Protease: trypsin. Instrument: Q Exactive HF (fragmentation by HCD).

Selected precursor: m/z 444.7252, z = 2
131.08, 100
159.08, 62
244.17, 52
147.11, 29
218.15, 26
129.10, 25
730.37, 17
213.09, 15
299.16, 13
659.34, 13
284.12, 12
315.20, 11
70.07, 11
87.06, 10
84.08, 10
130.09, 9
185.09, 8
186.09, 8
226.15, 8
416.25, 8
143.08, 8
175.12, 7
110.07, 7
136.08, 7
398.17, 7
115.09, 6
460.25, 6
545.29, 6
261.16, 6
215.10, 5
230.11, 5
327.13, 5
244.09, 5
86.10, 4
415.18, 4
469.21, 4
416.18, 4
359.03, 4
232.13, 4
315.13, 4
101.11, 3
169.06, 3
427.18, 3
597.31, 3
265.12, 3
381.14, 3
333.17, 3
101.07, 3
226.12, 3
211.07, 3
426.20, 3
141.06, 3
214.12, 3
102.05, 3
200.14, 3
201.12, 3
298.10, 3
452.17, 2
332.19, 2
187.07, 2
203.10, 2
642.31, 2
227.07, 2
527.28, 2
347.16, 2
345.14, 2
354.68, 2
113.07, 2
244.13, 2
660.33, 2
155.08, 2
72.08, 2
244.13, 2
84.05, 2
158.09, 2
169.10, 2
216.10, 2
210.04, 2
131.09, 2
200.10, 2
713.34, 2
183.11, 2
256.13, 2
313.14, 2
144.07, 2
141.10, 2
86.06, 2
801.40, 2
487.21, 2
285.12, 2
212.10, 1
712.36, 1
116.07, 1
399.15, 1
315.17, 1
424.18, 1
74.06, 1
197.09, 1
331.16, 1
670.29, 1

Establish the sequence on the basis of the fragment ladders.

The precursor ion (m/z 444.7252, charge 2+) has a neutral mass of 887.436 Da.

y ladder (C-terminus first), start = water + proton (19.018):
y1 147.11: +128.09 = K
y2 244.17: +97.06 = P
y3 315.20: +71.03 = A
y4 416.25: +101.05 = T
y5 545.29: +129.04 = E
y6 659.34: +114.05 = N
y7 730.37: +71.03 = A
y8 801.40: +71.03 = A
What is left from the last y ion to MH+: 87.04 = S

Take a proton (1.007) as the start and read the b series from the N-terminus:
b2 159.08: +158.07 = a gap that could be A + S, or G + T
b3 230.11: +71.03 = A

Result: SAANETAPK, 887.435 Da (calculated).

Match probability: 99%
Peak annotations: a2 (131.08) | b2 (159.08) | y2 (244.17) | y1 (147.11) | y1-H2O (129.10) | y7 (730.37) | y6 (659.34) | y3 (315.20) | imm(P) (70.07) | imm(N) (87.06) | imm(K-NH3) (84.08) | y1-NH3 (130.09) | int AN (186.09) | y2-H2O (226.15) | y4 (416.25) | int AA (143.08) | int AA-CO (115.09) | y5 (545.29) | b3 (230.11) | b4-NH3 (327.13) | int NE (244.09) | int ANET (416.18) | int ANE (315.13) | imm(K) (101.11) | b2-H2O (141.06) | imm(E) (102.05) | y6-NH3 (642.31) | y5-H2O (527.28) | int NET (345.14) | imm(E-H2O) (84.05) | int AN-CO (158.09) | int AP (169.10) | int NE-CO (216.10) | y7-NH3 (713.34) | int AP-CO (141.10) | y8 (801.40) | b3-H2O (212.10) | y7-H2O (712.36) | imm(T) (74.06)